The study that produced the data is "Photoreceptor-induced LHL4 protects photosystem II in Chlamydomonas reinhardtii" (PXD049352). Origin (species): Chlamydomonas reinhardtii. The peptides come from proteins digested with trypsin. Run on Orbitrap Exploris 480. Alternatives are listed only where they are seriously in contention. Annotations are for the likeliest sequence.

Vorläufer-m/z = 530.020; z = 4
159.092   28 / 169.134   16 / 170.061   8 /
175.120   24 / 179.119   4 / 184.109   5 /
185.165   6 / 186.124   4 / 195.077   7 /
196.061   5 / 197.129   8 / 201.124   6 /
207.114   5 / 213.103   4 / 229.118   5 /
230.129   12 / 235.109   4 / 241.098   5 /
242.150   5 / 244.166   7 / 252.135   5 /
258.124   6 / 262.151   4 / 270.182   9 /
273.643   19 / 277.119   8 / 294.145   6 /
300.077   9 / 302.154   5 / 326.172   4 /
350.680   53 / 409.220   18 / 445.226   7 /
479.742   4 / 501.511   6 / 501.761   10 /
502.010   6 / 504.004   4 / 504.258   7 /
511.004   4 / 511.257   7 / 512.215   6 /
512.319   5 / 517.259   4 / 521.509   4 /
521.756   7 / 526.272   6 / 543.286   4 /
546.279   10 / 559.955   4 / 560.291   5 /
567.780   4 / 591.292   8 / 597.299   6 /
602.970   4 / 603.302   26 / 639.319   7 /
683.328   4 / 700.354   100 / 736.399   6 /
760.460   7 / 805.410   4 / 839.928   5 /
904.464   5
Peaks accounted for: 175.120 -> y1 +R | 262.151 -> y2 +S | 409.220 -> y3 +F | 546.279 -> y4 +H | 273.643 -> y4 2+ | 603.302 -> y5 +G | 302.154 -> y5 2+ | 700.354 -> y6 +P | 350.680 -> y6 2+ | 543.286 -> y9 2+ +WAK | 526.272 -> y13 3+ | 559.955 -> y14 3+ +T | 602.970 -> y15 3+ +E | 501.511 -> y17 4+ +PV | 683.328 -> y6-NH3 | 195.077 -> b2-NH3 | 294.145 -> b3-NH3 | 184.109 -> a2 | 169.134 -> int PV-CO | 197.129 -> int PV | 201.124 -> int VE-CO | 207.114 -> int SF-CO | 229.118 -> int VE | 230.129 -> int WA-CO | 235.109 -> int SF | 258.124 -> int WA | 277.119 -> int FE | 326.172 -> int PVE | 591.292 -> int FEKW | 159.092 -> immonium W | 501.761 -> y17 4+ isotope | 502.010 -> y17 4+ 2nd isotope | 560.291 -> y14 3+ isotope
Plausible peptides:
1. NPVETSFEKWAKPGHFSR: 0.99
PTMs: none | Formula: C97H141N27O27 | Calculated mass: 2116.0490 Da | Explained intensity: 72% | Cleavages seen: 11 of 17 | Protein: Photosystem I P700 chlorophyll a apoprotein A1 (psaA, P12154) | Location: 20-37 | Protein's organism: Chlamydomonas reinhardtii | Observed mass: 2116.051 Da | Residues whose order the peaks leave open: P2-V3, S6-K9, W10-K12